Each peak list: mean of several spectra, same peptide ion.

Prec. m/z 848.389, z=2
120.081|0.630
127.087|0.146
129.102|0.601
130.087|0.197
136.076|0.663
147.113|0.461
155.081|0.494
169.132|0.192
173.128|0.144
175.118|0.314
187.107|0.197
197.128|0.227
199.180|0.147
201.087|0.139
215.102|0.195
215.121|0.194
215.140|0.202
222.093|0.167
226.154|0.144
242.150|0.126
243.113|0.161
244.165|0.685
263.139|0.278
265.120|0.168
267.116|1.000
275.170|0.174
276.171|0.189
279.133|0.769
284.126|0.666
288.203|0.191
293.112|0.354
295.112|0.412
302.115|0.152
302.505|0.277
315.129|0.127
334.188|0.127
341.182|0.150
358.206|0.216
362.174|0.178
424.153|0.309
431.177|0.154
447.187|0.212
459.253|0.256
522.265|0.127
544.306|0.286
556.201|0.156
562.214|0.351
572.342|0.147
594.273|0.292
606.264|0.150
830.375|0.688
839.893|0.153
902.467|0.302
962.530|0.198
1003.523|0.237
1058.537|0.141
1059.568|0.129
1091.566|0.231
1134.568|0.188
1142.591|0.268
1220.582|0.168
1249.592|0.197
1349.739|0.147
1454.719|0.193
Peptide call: PGEYDMTC[+57.0215]GLLTNPK 99%
PTMs: carbamidomethylation on C8; Calculated mass: 1694.7644 Da; Bond coverage: 10 of 14; Protein: Iron uptake system component EfeO (efeO, P0AB24); Location: 96-110; Organism: Escherichia coli; Stretches of unproven order: P1-G2, T7-L10
Peak identities: 244.165 is y2; 284.126 is b3; 136.076 is imm. Y; 129.102 is y1-H2O; 155.081 is b2; 147.113 is y1; 562.214 is b5; 459.253 is y4; 1003.523 is y9; 358.206 is y3; 447.187 is b4; 1249.592 is y11; 130.087 is y1-NH3; 1134.568 is y10; 341.182 is y3-NH3; 572.342 is y5; 127.087 is a2; 226.154 is y2-H2O

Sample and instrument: The sample derives from Escherichia coli. Fragmented using HCD.